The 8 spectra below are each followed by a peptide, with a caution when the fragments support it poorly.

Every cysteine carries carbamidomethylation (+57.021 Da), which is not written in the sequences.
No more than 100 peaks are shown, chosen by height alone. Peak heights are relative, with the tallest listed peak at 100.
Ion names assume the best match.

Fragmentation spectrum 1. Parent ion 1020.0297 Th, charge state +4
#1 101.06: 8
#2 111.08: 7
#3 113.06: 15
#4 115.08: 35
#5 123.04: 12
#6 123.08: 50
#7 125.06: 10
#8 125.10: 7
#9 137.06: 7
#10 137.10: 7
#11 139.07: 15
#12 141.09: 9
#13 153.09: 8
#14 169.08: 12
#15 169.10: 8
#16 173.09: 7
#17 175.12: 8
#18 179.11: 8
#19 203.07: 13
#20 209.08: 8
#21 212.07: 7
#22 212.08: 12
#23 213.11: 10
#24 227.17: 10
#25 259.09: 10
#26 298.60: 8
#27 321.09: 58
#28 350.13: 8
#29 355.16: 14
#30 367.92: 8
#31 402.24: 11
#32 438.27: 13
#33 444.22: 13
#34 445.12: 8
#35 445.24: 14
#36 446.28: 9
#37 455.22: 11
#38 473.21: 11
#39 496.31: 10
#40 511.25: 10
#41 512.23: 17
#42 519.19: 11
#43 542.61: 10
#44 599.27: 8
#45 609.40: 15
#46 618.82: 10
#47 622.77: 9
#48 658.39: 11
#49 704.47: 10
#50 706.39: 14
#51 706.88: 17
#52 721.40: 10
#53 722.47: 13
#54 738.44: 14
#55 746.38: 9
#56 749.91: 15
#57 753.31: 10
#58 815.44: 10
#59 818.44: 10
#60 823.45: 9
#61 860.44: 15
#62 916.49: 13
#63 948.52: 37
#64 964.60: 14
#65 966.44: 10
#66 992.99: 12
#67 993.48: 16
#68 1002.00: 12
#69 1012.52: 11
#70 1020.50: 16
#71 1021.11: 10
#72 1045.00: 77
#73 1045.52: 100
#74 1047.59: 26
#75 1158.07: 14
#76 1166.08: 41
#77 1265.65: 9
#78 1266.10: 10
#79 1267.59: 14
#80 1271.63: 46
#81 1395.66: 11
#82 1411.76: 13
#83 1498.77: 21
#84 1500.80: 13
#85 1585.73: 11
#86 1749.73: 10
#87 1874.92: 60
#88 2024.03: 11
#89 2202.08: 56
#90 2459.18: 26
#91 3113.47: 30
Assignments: no ion series assigned
Interpretation: no reliable match
Precursor neutral mass: 4076.090 Da

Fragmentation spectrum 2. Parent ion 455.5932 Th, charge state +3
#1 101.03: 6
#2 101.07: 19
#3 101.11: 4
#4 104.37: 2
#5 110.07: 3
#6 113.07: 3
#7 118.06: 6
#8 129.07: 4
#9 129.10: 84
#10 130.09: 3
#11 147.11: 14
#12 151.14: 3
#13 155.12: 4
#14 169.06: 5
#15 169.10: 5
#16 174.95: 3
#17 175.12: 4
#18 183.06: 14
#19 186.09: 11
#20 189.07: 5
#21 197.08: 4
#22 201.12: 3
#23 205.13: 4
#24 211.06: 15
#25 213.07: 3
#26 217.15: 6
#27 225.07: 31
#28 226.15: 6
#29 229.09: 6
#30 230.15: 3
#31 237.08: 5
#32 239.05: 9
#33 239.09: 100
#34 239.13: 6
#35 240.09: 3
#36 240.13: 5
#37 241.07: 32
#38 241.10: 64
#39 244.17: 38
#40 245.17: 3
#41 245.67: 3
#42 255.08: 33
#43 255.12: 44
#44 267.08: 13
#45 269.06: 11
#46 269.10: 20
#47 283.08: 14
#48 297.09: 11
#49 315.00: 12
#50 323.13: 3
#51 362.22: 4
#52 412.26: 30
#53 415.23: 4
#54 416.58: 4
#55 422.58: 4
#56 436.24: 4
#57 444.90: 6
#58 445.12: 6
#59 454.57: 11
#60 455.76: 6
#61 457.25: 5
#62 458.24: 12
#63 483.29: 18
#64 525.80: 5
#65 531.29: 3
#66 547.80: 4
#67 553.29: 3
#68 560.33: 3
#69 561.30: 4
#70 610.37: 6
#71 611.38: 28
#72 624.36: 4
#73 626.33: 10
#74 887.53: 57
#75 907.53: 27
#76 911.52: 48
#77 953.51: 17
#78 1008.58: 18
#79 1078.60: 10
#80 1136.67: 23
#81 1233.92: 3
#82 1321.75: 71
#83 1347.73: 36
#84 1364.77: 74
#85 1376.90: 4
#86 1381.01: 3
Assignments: y1 +K (147.11), y2 +P (244.17), y4 +PA (412.26), y5 +A (483.29), y6 +K (611.38), y9 +PAQ (907.53), y10 +T (1008.58), y11 +K (1136.67), b1 +[Carbamyl]-G (101.03), b2 +Q (229.09), b4 +KT (458.24), b6 +PA (626.33), b9 +QKA (953.51), b10²⁺ +P (525.80), b11²⁺ +A (561.30), y1-H2O (129.10), y1-NH3 (130.09), y2-H2O (226.15), y11-NH3²⁺ (560.33), y12-NH3²⁺ (624.36), p (1364.77), internal APA (240.13), Imm-Q (101.07), Imm-K (101.11), y2 iso1 (245.17)
Interpretation: [Carbamyl]-GQKTPAQKAPAPK, medium, 80%; else none of these, very low, 20%
Precursor neutral mass: 1363.758 Da

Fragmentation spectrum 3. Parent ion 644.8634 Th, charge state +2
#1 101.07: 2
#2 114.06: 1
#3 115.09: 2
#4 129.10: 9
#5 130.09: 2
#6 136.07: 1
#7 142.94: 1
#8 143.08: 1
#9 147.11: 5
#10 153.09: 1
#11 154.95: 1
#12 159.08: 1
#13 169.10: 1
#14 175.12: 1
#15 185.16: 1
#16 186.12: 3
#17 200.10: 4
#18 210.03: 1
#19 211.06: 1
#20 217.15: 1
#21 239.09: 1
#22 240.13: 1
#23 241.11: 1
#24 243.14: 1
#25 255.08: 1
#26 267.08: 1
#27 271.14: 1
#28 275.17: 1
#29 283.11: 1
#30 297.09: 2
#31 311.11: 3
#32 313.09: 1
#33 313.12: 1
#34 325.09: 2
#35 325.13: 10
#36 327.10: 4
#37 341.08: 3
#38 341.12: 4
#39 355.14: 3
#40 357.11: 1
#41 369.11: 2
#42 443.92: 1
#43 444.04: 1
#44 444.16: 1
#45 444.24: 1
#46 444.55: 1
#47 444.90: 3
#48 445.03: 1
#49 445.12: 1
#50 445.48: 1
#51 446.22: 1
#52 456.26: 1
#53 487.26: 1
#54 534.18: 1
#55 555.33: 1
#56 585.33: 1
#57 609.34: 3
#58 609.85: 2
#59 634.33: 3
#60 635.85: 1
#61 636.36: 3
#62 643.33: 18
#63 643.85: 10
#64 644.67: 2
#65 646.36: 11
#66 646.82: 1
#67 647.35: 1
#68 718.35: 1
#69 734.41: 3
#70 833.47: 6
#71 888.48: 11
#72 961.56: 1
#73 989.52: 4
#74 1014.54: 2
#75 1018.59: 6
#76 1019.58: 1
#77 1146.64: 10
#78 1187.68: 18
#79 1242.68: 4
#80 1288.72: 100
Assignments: y1 +K (147.11), y2 +Q (275.17), y6 (734.41), y7 +V (833.47), y8 +K (961.56), y9 +G (1018.59), y11 +GA (1146.64), y12²⁺ +A (609.34), b2 +AA (143.08), b3 +G (200.10), b4 +A (271.14), b6 +GK (456.26), b7 +V (555.33), b11 (1014.54), y1-H2O (129.10), y1-NH3 (130.09), a2 (115.09), a4 (243.14), p-H2O²⁺ (635.85), p-NH3²⁺ (636.36), p (1288.72), Imm-Q (101.07)
Interpretation: AAGAGKVTK[Lactyl]SAQK, medium, 70%; else none of these, very low, 30%
Precursor neutral mass: 1287.712 Da

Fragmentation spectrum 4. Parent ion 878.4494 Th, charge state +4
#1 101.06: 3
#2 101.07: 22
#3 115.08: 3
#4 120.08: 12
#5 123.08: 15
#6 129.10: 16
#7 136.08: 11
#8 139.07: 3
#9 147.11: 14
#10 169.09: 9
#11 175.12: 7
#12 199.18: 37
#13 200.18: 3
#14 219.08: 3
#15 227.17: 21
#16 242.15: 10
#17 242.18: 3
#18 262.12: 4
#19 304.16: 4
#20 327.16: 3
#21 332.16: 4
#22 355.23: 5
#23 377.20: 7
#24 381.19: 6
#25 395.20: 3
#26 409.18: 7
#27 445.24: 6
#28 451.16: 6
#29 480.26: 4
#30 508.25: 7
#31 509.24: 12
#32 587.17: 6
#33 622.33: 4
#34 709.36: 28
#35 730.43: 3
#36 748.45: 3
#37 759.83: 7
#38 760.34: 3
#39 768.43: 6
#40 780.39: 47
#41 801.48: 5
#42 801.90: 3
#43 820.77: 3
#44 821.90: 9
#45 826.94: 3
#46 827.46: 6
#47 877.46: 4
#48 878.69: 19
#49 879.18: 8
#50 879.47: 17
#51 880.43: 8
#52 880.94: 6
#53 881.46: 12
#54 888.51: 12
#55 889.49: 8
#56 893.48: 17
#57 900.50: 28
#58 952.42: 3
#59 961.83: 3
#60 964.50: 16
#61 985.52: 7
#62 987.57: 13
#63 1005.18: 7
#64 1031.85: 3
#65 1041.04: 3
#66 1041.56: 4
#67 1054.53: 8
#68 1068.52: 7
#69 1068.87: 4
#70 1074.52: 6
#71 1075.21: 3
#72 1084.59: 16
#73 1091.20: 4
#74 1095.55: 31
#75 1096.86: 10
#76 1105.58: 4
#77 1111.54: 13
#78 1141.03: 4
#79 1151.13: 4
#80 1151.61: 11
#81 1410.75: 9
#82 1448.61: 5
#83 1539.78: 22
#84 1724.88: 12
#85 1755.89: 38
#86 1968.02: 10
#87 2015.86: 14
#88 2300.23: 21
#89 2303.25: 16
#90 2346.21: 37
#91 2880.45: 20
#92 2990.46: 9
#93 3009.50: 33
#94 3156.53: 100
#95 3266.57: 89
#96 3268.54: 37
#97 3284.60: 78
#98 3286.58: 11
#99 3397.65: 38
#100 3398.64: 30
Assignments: no ion series assigned
Interpretation: unknown
Precursor neutral mass: 3509.768 Da

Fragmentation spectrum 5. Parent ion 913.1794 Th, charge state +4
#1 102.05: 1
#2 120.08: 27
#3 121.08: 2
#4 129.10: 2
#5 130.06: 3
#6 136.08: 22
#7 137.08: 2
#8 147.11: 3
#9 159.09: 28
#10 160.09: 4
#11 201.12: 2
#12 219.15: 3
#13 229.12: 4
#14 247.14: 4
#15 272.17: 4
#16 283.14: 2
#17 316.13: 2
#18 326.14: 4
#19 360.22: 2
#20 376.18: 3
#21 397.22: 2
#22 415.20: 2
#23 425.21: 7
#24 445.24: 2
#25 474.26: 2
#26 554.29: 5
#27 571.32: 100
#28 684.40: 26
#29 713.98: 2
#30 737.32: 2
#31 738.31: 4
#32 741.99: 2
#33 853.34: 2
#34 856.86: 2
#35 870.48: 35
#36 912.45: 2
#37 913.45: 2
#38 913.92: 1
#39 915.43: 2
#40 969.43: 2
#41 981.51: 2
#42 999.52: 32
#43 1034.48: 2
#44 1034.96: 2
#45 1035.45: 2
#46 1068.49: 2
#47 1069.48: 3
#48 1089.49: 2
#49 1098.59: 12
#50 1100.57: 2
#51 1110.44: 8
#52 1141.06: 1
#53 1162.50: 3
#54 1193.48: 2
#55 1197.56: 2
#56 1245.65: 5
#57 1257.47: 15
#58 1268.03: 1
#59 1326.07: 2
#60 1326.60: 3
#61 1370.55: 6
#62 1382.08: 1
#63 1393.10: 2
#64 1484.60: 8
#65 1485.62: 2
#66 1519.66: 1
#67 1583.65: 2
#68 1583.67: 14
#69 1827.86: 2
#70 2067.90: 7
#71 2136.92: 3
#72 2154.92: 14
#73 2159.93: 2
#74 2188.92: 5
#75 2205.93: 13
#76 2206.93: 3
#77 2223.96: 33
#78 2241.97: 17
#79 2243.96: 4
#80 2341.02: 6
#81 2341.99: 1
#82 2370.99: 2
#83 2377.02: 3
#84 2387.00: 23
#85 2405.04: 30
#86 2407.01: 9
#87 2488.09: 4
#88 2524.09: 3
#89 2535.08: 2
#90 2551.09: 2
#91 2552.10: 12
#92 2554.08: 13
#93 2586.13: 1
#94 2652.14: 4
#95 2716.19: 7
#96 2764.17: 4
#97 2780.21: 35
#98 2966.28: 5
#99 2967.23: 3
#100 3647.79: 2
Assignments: y1 +K (147.11), y3 +NV (360.22), y4 +N (474.26), y5 +P (571.32), y6 +I (684.40), y7 +W (870.48), y8 +E (999.52), y9 +V (1098.59), y10 +F (1245.65), b6 (738.31), b7 +D (853.34), b9 +EQ (1110.44), b10 +M[Oxidation] (1257.47), b11 +L (1370.55), b12 +N (1484.60), b13 +V (1583.67), b17 (2067.90), b18 +S (2154.92), b19 +S (2241.97), b20 +Y (2405.04), b21 +F (2552.10), b23 +VE (2780.21), b24 +W (2966.28), y1-H2O (129.10), y5-NH3 (554.29), y8-H2O (981.51), b10-CH4SO (1193.48), b13-CH4SO (1519.66), b18-H2O (2136.92), b19-H2O (2223.96), b20-CH4SO (2341.02), b20-H2O (2387.00), b21-CH4SO (2488.09), b21-NH3 (2535.08), b21-NH3²⁺ (1268.03), b23-NH3²⁺ (1382.08), a20 (2377.02), internal EV-CO (201.12), internal FV-CO (219.15), internal EV (229.12), internal FV (247.14), internal EW (316.13), internal PNN (326.14), internal FVE (376.18), internal VEW (415.20), internal PNNV (425.21), Imm-E (102.05), Imm-F (120.08), Imm-Y (136.08), Imm-W (159.09), Imm-F iso1 (121.08), Imm-Y iso1 (137.08), Imm-W iso1 (160.09)
Interpretation: MSM[Dioxidation]KEVDEQM[Oxidation]LNVQNKNSSYFVEWIPNNVK, low, 55%; else M[Dioxidation]SMKEVDEQM[Oxidation]LNVQNKNSSYFVEWIPNNVK, very low, 30%; else none of these, very low, 15%
Too few site-determining ions to place the modification firmly.
Precursor neutral mass: 3648.688 Da

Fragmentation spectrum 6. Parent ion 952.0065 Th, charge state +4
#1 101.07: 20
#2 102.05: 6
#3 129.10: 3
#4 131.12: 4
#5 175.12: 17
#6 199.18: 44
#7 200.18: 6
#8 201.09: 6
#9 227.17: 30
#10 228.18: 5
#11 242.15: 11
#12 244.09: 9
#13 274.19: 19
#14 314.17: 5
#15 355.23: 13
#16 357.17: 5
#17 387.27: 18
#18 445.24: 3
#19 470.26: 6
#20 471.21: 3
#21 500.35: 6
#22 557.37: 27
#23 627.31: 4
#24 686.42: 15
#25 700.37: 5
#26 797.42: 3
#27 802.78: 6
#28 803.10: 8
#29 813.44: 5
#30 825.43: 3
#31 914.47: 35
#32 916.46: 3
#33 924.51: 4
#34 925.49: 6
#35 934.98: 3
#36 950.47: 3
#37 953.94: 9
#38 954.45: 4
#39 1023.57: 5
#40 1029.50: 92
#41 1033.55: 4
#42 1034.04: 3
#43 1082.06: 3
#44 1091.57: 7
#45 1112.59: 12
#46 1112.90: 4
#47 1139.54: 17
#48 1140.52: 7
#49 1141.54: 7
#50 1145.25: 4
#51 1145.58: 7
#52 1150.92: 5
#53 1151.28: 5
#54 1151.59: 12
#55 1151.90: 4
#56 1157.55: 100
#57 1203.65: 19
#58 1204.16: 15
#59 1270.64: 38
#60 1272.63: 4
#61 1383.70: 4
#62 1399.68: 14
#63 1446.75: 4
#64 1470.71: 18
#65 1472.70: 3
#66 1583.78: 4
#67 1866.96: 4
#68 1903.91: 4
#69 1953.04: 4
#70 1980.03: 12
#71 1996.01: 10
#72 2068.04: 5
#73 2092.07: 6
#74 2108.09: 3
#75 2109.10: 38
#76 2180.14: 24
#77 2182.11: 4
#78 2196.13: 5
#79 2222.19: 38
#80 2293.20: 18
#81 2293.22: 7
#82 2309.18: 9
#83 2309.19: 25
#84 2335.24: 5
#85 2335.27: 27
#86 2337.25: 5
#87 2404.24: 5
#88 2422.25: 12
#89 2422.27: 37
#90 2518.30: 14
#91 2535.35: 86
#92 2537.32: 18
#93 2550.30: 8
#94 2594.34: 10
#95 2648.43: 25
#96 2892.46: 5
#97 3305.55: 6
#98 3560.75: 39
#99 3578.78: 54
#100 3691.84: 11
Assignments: no ion series assigned
Interpretation: no confident match
Precursor neutral mass: 3803.997 Da

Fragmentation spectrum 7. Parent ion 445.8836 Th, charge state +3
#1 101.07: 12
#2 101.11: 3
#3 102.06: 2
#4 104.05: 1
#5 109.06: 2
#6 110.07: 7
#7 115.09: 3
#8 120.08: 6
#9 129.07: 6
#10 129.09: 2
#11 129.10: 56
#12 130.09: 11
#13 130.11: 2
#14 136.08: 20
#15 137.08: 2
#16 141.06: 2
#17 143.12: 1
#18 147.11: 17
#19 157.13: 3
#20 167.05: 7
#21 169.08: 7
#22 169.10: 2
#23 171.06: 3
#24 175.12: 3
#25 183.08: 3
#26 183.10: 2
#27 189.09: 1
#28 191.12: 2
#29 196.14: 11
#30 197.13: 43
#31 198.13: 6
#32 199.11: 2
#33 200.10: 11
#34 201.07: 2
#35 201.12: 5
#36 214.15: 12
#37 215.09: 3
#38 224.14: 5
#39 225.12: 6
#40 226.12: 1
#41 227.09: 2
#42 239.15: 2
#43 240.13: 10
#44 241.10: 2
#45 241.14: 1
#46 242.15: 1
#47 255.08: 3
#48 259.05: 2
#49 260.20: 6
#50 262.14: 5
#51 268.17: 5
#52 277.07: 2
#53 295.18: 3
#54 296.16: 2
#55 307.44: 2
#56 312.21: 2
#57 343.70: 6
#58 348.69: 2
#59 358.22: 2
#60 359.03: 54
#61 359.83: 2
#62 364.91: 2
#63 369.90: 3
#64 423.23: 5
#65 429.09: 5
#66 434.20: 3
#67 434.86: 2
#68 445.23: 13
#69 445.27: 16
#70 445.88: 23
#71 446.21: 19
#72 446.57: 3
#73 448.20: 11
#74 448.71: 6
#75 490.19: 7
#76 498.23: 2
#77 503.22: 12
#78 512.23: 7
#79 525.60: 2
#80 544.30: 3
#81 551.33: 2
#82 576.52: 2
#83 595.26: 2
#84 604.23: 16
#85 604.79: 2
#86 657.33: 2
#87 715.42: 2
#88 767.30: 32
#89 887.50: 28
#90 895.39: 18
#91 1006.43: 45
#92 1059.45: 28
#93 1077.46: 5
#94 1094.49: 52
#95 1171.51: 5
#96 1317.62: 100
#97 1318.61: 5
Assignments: no ion series assigned
Interpretation: unassigned
Precursor neutral mass: 1334.629 Da

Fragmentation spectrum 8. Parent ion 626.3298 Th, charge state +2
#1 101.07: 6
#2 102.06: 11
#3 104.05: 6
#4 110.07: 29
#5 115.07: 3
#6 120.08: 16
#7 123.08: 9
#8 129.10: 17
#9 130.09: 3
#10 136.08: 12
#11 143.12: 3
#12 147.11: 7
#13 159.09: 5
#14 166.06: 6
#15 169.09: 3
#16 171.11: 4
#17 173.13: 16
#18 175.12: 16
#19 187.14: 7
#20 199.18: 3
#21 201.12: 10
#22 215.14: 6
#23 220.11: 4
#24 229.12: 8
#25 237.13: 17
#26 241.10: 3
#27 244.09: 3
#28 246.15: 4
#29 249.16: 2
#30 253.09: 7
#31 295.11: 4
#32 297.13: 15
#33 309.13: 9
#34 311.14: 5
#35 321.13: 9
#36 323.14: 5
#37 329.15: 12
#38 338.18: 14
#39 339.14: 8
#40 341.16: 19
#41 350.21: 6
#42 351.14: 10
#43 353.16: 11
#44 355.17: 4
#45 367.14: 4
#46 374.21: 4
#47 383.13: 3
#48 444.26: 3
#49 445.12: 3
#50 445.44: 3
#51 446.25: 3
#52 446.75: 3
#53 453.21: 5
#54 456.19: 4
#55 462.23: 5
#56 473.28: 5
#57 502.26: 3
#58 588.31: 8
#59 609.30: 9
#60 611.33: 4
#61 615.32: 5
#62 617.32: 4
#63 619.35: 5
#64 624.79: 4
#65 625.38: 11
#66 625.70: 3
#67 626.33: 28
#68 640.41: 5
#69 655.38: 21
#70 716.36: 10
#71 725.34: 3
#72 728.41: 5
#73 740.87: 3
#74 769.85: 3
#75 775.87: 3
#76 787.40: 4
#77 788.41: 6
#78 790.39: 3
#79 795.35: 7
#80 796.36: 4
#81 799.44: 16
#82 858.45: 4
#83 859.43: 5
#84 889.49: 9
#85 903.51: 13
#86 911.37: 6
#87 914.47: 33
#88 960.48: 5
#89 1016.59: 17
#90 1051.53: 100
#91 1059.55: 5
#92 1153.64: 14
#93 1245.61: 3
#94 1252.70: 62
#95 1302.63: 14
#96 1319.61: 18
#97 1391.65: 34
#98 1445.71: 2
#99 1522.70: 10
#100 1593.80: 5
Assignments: no ion series assigned
Interpretation: no confident match
Precursor neutral mass: 1250.645 Da

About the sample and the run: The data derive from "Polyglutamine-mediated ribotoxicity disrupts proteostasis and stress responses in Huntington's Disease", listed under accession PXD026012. The study covers Homo sapiens and Mus musculus. Cleavage enzyme: trypsin. Where isotope peaks gave a fragment's charge, it was converted to its singly charged m/z.